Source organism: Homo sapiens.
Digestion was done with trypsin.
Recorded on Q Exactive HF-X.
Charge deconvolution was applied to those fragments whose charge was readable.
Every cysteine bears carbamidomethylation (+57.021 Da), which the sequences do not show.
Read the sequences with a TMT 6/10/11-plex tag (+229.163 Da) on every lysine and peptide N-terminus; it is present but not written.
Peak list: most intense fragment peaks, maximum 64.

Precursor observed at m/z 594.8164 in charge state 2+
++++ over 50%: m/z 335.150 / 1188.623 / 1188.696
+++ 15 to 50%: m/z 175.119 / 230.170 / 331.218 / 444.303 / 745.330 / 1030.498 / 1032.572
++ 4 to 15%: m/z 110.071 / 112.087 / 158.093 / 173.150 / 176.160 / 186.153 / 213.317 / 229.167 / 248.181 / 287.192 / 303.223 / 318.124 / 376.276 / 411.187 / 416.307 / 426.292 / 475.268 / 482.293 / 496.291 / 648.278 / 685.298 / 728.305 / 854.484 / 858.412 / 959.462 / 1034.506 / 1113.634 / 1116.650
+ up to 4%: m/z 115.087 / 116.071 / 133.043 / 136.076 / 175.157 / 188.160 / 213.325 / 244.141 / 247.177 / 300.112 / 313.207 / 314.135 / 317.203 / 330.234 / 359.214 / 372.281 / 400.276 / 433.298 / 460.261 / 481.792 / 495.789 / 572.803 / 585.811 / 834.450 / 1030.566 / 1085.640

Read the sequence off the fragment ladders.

Converting the precursor at m/z 594.8164 (2+) to neutral mass gives 1187.618 Da.

Here is the y series, read from the C-terminus and starting from water plus a proton (19.018):
y1 175.119: +156.101 = R
y2 335.150: +160.031 = C(+57.02)
y? 648.278: +313.128 = unidentified residues
y? 745.330: +97.052 = P
y? 858.412: +113.082 = L/I
Spacing between the final y ion and MH+: 330.21 = T with the terminal +229.16

b ladder, read from the N-terminal end, beginning with a proton (1.007):
b1 331.218: +330.211 = T with the terminal +229.16
b2 444.303: +113.085 = L/I
b? 854.484: +410.181 = unidentified residues
Going from the last b ion to the whole peptide (MH+ minus water): 316.13 = possibly C(+57.02) + R

That gives TLP<313.128>CR; these steps do not settle the rest. L = Leu or Ile.

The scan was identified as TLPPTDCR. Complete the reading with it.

PTD accounts for the 313.128 gap (calc. 313.127).
The whole peptide comes to 1187.617 Da, against 1187.618 measured.

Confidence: almost certain
Peak annotations:
mz,ion
112.087,immonium R-NH3
133.043,immonium C(cam)
158.093,y1-NH3
175.119,y1
230.170,tag ion
303.223,a1
314.135,internal-PTD
318.124,y2-NH3
331.218,b1
335.150,y2
411.187,internal-PPTD
416.307,a2
426.292,b2-H2O
444.303,b2
585.811,p-H2O++
648.278,y5
728.305,y6-NH3
745.330,y6
854.484,b6
858.412,y7
1188.623,p